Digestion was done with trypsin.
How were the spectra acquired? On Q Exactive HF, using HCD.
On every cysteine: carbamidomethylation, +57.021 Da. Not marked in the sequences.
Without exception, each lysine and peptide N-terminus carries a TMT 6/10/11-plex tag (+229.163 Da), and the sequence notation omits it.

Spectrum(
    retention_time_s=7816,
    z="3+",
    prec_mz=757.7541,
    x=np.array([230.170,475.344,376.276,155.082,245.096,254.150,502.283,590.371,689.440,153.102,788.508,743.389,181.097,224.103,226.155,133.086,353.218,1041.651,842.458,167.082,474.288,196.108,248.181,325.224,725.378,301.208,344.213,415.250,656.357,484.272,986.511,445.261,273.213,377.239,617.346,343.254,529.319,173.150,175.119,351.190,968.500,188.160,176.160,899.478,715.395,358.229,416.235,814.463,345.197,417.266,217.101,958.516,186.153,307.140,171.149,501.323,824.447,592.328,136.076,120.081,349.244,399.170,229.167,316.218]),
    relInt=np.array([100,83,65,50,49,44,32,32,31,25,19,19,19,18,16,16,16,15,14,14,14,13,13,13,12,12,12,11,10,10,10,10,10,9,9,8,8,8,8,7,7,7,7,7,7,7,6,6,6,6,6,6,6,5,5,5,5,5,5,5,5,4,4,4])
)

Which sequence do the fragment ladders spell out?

The precursor at m/z 757.7541, charge 3+, has a neutral mass of 2270.240 Da.

y series, read from the C-terminus, beginning at water plus a proton (19.018):
y1 376.276: +357.258 = K(+229.16)
y2 475.344: +99.068 = V
y3 590.371: +115.027 = D
y4 689.440: +99.069 = V
y5 788.508: +99.068 = V
y? 1041.651: +253.143 = a gap (could be P + R, in either order)
The gap from the last y ion to the whole peptide (MH+) is 1229.60, which corresponds to an open gap

b ions: N-terminus first, starting mass one proton (1.007):
b1 301.208: +300.201 = A with the terminal +229.16
b2 358.229: +57.021 = G
b3 415.250: +57.021 = G
b4 502.283: +87.033 = S
b6 656.357: +154.074 = a gap (could be G + P, in either order)
b7 743.389: +87.032 = S
b8 842.458: +99.069 = V
b9 899.478: +57.020 = G
b10 986.511: +87.033 = S

From b 986.511, y 1041.651 and the neutral mass: 244.09 = a gap (could be M(+15.99) + P, in either order)

From these steps alone: AGGS[154.074 Da]SVGS[244.09 Da][253.143 Da]VVDVK.

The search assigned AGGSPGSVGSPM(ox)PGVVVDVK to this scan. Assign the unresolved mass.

The gap of 154.074 is PG, calculated 154.074.
The gap of 244.09 is PM(ox), calculated 244.088.
The gap of 253.143 is PGV, calculated 253.143.
Calculated mass 2270.235 Da; observed 2270.240 Da.

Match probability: 0.99
Labelled peaks:
y1: 376.28
y2: 475.34
y3: 590.37
y4: 689.44
y5: 788.51
y8: 1041.65
y12(2+): 715.40
b1: 301.21
b2: 358.23
b3: 415.25
b4: 502.28
b6: 656.36
b7: 743.39
b8: 842.46
b9: 899.48
b10: 986.51
b4-H2O: 484.27
b7-H2O: 725.38
b8-H2O: 824.45
b10-H2O: 968.50
a1: 273.21
a4: 474.29
a8: 814.46
a10: 958.52
int(PG): 155.08
int(PM(ox)-CO): 217.10
int(PM(ox)): 245.10
int(PGV): 254.15
int(PGVV): 353.22
int(PM(ox)PG): 399.17
tag ion: 230.17